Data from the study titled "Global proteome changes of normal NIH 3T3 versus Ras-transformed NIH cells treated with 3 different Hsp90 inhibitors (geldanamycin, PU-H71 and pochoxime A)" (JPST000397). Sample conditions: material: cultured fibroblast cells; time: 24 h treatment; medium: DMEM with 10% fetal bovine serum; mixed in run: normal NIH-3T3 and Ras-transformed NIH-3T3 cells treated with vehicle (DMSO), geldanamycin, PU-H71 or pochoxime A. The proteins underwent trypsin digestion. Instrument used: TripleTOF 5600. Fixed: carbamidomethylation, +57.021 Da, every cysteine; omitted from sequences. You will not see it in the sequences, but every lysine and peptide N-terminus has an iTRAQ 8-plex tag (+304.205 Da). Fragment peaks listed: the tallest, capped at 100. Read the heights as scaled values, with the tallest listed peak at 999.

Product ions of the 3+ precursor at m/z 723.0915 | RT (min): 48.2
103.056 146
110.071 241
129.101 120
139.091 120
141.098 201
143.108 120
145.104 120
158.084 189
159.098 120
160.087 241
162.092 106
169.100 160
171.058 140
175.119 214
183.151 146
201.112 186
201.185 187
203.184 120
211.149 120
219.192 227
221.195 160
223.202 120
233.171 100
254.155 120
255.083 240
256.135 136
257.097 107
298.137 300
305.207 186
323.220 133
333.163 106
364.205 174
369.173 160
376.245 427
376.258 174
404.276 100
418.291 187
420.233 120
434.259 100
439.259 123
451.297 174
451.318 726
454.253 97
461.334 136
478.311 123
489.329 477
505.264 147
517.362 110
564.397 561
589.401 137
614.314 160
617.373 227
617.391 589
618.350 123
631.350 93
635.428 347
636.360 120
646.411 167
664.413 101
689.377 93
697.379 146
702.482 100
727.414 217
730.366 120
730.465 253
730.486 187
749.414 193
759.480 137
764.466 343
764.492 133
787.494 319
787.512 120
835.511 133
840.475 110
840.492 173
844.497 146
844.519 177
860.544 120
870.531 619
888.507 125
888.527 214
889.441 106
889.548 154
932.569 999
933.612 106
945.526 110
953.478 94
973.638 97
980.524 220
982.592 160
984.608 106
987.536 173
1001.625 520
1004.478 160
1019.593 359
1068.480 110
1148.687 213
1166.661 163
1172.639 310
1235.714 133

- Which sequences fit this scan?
  ALQLGTLFSPAEALK [strong, 90%]

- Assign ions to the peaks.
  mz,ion
298.137,internal-PAE
305.207,tag ion
369.173,internal-PAEA
376.245,b1
451.318,y1
461.334,a2
489.329,b2
564.397,y2
589.401,a3
617.391,b3
635.428,y3
730.486,b4
764.492,y4
787.494,b5
835.511,y5
860.544,a6
870.531,b6-H2O
888.527,b6
932.569,y6
984.608,b7-NH3
1001.625,b7
1019.593,y7
1148.687,b8
1166.661,y8
1235.714,b9

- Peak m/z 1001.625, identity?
  mz=1001.625; ion=b7; description=the first 7 residues (ALQLGTL), charge 1+

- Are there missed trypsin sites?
  No, none.

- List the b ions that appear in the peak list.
  b1, b2, b3, b4, b5, b6, b7, b8 and b9.

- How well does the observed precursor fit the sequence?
  The theoretical value, m/z 723.1031, yields a relative error of -16.0 ppm.